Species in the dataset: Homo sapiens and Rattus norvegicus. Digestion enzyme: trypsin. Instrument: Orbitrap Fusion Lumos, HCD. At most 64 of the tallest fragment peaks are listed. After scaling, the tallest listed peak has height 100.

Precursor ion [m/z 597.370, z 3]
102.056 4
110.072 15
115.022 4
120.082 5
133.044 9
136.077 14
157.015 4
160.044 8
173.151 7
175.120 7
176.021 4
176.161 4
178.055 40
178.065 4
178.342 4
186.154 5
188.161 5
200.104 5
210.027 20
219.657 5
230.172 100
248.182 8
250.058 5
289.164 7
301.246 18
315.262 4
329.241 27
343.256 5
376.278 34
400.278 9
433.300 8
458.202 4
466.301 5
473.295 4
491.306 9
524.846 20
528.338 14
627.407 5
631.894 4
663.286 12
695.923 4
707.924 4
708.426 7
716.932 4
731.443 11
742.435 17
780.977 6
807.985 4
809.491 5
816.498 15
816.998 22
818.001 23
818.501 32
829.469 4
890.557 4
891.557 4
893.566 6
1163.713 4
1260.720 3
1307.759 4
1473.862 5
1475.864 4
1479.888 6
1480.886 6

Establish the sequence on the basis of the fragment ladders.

Neutral precursor mass: 1789.088 Da, from m/z 597.370 at charge 3+.

y series, read from the C-terminus, starting from water plus a proton (19.018):
y1 376.278: +357.260 = K(+229.16)
y2 491.306: +115.028 = D
y ion 1163.713: +672.407 = a stretch of undetermined residues
From the last y ion up to MH+: 626.38 = a stretch of undetermined residues

Starting from a proton (1.007), the b series reads from the N-terminus:
b1 329.241: +328.234 = V with the terminal +229.16
b2 400.278: +71.037 = A
b3 528.338: +128.060 = Q
b4 627.407: +99.069 = V
b5 742.435: +115.028 = D
b6 829.469: +87.034 = S

Between the cleavages of b 829.469 and y 491.306, by the precursor mass: 470.33 = a gap (could be K(+229.16) + L/I, in either order)

The steps fix [+229.1629]-VAQVDS[470.33 Da]DK[+229.1629], where a mass stands for residues that they leave open.

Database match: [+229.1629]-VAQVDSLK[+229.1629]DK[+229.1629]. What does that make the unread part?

470.33: LK[+229.1629], 470.342 by calculation
The peptide's calculated mass is 1789.092 Da.

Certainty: very strong, 99%
Peaks accounted for: 230.172 (cleaved tag); 376.278 (y(1)); 329.241 (b(1)); 524.846 (y(5)^2); 301.246 (a(1)); 742.435 (b(5)); 528.338 (b(3)); 731.443 (y(9)^2); 491.306 (y(2)); 400.278 (b(2)); 708.426 (b(9)^2 13C); 627.407 (b(4)); 707.924 (b(9)^2); 695.923 (y(8)^2); 631.894 (y(7)^2); 473.295 (y(2)-H2O); 1163.713 (y(6)); 829.469 (b(6))